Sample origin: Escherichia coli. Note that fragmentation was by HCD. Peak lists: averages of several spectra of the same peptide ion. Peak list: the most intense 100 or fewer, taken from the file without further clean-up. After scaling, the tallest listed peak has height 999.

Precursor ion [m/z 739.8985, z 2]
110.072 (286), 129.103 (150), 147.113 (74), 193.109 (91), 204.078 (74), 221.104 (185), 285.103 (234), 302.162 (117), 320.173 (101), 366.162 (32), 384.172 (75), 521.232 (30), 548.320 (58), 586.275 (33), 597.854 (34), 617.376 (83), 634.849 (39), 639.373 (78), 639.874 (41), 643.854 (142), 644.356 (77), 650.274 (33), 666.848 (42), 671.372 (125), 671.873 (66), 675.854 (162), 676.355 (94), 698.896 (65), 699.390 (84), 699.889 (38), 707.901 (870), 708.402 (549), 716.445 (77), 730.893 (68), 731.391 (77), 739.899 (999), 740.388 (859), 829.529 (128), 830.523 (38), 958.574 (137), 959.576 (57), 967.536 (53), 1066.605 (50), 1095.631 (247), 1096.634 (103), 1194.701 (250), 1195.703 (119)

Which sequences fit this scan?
{"HM[+15.9949]VHELVSNLRK": "99%"}

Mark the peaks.
m/z 110.07: immonium H
m/z 129.10: y1-H2O
m/z 147.11: y1
m/z 221.10: b2-CH4SO
m/z 285.10: b2
m/z 320.17: b3-CH4SO
m/z 366.16: b3-H2O
m/z 384.17: b3
m/z 521.23: b4
m/z 548.32: y9 2+
m/z 586.28: b5-CH4SO
m/z 597.85: y10 2+
m/z 617.38: y5
m/z 639.37: y11-CH4SO 2+
m/z 639.87: y11-CH4SO 2+ iso1
m/z 650.27: b5
m/z 666.85: b11 2+
m/z 671.37: y11 2+
m/z 671.87: y11 2+ iso1
m/z 707.90: parent-CH4SO 2+
m/z 708.40: parent-CH4SO 2+ iso1
m/z 716.45: y6
m/z 730.89: parent-H2O 2+
m/z 731.39: parent-NH3 2+
m/z 739.90: parent 2+
m/z 740.39: parent 2+ iso1
m/z 829.53: y7
m/z 830.52: y7 iso1
m/z 958.57: y8
m/z 959.58: y8 iso1
m/z 1095.63: y9
m/z 1096.63: y9 iso1
m/z 1194.70: y10
m/z 1195.70: y10 iso1

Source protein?
Triosephosphate isomerase (tpiA, P0A858), residues 17 to 28.

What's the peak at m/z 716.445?
The ion y6 accounts for m/z 716.445: the last 6 residues (VSNLRK), charge 1+.

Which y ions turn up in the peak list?
y1, y5, y6, y7, y8, y9, y10 and y11.

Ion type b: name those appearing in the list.
b2, b3, b4, b5 and b11.